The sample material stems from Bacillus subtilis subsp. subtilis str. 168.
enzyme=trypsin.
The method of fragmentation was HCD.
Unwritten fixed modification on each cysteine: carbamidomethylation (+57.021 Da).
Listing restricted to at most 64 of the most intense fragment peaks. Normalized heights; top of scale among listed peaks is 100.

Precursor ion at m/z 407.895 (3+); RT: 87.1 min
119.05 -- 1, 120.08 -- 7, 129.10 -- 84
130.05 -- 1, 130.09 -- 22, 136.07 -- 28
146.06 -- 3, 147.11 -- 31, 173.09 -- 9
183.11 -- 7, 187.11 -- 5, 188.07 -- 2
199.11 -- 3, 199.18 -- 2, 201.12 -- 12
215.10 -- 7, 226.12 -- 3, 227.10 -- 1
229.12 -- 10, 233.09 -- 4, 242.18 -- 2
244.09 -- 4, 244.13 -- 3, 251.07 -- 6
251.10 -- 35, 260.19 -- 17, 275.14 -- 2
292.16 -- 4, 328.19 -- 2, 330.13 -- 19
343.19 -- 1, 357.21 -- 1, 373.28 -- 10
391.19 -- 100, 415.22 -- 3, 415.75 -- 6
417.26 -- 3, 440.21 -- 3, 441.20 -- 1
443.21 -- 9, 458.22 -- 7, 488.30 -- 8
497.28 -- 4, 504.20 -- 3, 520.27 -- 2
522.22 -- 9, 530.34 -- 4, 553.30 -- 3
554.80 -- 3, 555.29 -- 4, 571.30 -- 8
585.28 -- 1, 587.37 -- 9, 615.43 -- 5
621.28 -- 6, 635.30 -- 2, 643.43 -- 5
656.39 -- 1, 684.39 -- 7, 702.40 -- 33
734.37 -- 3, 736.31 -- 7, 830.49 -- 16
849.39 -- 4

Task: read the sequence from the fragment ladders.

Neutral precursor mass: 1220.663 Da, from m/z 407.895 at charge 3+.

y ions, from the C-terminus, starting at water plus a proton (19.018):
y1 147.11: +128.09 = K
y2 260.19: +113.08 = L/I
y3 373.28: +113.09 = L/I
y4 488.30: +115.02 = D
y5 587.37: +99.07 = V
y6 702.40: +115.03 = D
y7 830.49: +128.09 = K
The gap from the last y ion to the whole peptide (MH+) is 391.18, which corresponds to residues not identified by this step

From the N-terminus, the b series, with one proton (1.007) as its origin:
b2 229.12: +228.11 = maybe D + L/I, or E + V, or M + P; order not shown
b4 520.27: +291.15 = maybe K + Y; order not shown
b5 635.30: +115.03 = D
b6 734.37: +99.07 = V
b7 849.39: +115.02 = D
What is left from the last b ion to MH+ less water: 354.27 = residues not identified by this step

Across the two ladders, b 229.12 to the complement of y 830.49: 163.07 = Y

These steps get as far as <228.11>YKDVDLLK, leaving the gaps open. L stands for leucine or isoleucine, which have the same mass.

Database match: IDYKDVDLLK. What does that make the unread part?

The gap of 228.11 is ID, calculated 228.111.
Total: 1220.665 Da calculated, 1220.663 Da from the precursor.

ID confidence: 99%
Annotated peaks:
y1	147.11
y2	260.19
y3	373.28
y4	488.30
y5	587.37
y6	702.40
y7	830.49
y7^2+	415.75
y8^2+	497.28
y9^2+	554.80
b2	229.12
b4	520.27
b5	635.30
b6	734.37
b7	849.39
y1-H2O	129.10
y1-NH3	130.09
y2-H2O	242.18
y6-H2O	684.39
a2	201.12
int. VDL	328.19
int. DVD	330.13
int. KDV	343.19
int. DVDL	443.21
int. KDVD	458.22
int. DYKD	522.22
immonium Y	136.07
y9^2+ 13C	555.29